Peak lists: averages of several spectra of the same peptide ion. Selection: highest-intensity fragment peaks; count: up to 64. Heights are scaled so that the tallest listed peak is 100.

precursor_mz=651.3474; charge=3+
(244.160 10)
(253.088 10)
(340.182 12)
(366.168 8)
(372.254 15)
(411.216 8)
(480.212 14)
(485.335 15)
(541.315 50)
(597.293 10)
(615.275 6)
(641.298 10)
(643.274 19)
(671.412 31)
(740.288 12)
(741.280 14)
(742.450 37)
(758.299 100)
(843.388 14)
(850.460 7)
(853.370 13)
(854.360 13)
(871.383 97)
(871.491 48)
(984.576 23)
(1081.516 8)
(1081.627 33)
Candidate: N(deam)HINYDIPLEAWIKPK
ID confidence: 0.99
Modifications: deamidation on N1
Matched intensity: 100%
Stretches of unproven order: N1-H2, P15-K16
Fragment ions:
244.160: y2 +PK
372.254: y3 +K
485.335: y4 +I
671.412: y5 +W
742.450: y6 +A
871.491: y7 +E
984.576: y8 +L
1081.627: y9 +P
541.315: y9 2+
850.460: y14 2+
253.088: b2 +N(deam)H
366.168: b3 +I
480.212: b4 +N
643.274: b5 +Y
758.299: b6 +D
871.383: b7 +I
1081.516: b9 +PL
641.298: b11 2+ +EA
740.288: b6-H2O
741.280: b6-NH3
853.370: b7-H2O
854.360: b7-NH3
615.275: a5
843.388: a7
340.182: int. PLE
411.216: int. PLEA
597.293: int. PLEAW

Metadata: Sample origin: Zea mays. Fragmented using CID.